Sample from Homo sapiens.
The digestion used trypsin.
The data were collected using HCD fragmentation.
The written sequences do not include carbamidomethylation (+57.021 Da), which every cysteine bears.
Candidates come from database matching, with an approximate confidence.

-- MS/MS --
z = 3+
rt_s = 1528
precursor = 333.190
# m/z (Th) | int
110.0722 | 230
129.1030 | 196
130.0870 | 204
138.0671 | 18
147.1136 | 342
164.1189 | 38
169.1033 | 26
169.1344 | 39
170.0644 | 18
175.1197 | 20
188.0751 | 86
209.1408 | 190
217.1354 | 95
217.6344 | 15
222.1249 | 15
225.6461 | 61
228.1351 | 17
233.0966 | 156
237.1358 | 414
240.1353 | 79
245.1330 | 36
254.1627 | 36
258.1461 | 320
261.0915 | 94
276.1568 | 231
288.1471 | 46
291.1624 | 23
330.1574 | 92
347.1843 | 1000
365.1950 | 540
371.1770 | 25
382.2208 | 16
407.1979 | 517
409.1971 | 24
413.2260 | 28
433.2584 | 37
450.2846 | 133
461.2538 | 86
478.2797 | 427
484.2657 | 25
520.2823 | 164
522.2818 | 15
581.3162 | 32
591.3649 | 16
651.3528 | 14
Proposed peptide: HVQIIMEK, probability 99%
Elemental formula: C44H76N12O12S; Calculated mass: 996.5426 Da; Intensity explained: 85%; Backbone bonds with an ion: 6 of 7; Protein match: Dedicator of cytokinesis protein 1 (DOCK1, Q14185); Residues: 902-909
What each peak is: 110.0722 H immonium, 129.1030 y1-H2O, 130.0870 y1-NH3, 147.1136 y1, 209.1408 a2, 228.1351 int. VQ, 233.0966 int. ME-CO, 237.1358 b2, 245.1330 int. IM, 258.1461 y2-H2O, 261.0915 int. ME, 276.1568 y2, 347.1843 b3-H2O, 365.1950 b3, 407.1979 y3, 450.2846 a4, 461.2538 b4-NH3, 478.2797 b4, 520.2823 y4, 591.3649 b5